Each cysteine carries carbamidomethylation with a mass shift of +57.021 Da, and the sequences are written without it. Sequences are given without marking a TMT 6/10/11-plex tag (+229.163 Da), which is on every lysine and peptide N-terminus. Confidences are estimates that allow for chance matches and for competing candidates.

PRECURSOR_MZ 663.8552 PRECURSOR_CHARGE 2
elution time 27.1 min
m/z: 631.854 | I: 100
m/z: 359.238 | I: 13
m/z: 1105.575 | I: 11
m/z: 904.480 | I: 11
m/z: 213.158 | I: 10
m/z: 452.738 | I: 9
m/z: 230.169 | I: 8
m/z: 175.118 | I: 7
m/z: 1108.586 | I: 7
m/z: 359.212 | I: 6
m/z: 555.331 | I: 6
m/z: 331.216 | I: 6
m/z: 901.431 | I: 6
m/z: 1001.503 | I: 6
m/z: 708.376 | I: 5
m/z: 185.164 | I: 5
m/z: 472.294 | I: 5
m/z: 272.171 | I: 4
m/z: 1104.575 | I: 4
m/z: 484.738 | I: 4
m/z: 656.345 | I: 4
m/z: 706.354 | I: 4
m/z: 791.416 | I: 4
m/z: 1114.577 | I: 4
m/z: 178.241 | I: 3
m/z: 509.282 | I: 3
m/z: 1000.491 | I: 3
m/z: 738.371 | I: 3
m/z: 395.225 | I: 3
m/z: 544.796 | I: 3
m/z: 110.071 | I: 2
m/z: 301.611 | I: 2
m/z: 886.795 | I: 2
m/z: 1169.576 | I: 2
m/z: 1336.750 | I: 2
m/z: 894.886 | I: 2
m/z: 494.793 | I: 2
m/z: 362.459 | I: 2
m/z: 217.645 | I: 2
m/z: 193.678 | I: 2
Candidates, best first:
#1 ELM[Oxidation]PHDLAR, 98%
Formula: C54[13C]4H96N15[15N]O17S
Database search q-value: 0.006
Organism: Felis catus
Measured neutral mass: 1325.696 Da
Order taken from the database: P4-D6, L7-A8
Matched peaks:
m/z: 631.854 | I: 100 p-CH4SO²⁺
m/z: 359.238 | I: 13 y3
m/z: 1105.575 | I: 11 ?
m/z: 904.480 | I: 11 ?
m/z: 213.158 | I: 10 ?
m/z: 452.738 | I: 9 ?
m/z: 230.169 | I: 8 intact tag
m/z: 175.118 | I: 7 y1
m/z: 1108.586 | I: 7 ?
m/z: 359.212 | I: 6 b1
m/z: 555.331 | I: 6 b3-CH4SO
m/z: 331.216 | I: 6 a1
m/z: 901.431 | I: 6 ?
m/z: 1001.503 | I: 6 ?
m/z: 708.376 | I: 5 y6
m/z: 185.164 | I: 5 ?
m/z: 472.294 | I: 5 b2
m/z: 272.171 | I: 4 ?
m/z: 1104.575 | I: 4 ?
m/z: 484.738 | I: 4 b6²⁺
m/z: 656.345 | I: 4 ?
m/z: 706.354 | I: 4 ?
m/z: 791.416 | I: 4 y7-CH4SO
m/z: 1114.577 | I: 4 ?
m/z: 178.241 | I: 3 ?
m/z: 509.282 | I: 3 ?
m/z: 1000.491 | I: 3 ?
m/z: 738.371 | I: 3 ?
m/z: 395.225 | I: 3 ?
m/z: 544.796 | I: 3 ?
m/z: 110.071 | I: 2 imm. H
m/z: 301.611 | I: 2 ?
m/z: 886.795 | I: 2 ?
m/z: 1169.576 | I: 2 ?
m/z: 1336.750 | I: 2 ?
m/z: 894.886 | I: 2 ?
m/z: 494.793 | I: 2 ?
m/z: 362.459 | I: 2 ?
m/z: 217.645 | I: 2 ?
m/z: 193.678 | I: 2 ?

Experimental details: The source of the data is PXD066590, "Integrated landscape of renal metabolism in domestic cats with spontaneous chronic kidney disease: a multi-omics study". Organism: Felis catus. The sample: material: kidney cortex. Proteins were subjected to digestion with trypsin. Recorded on Orbitrap Fusion Lumos.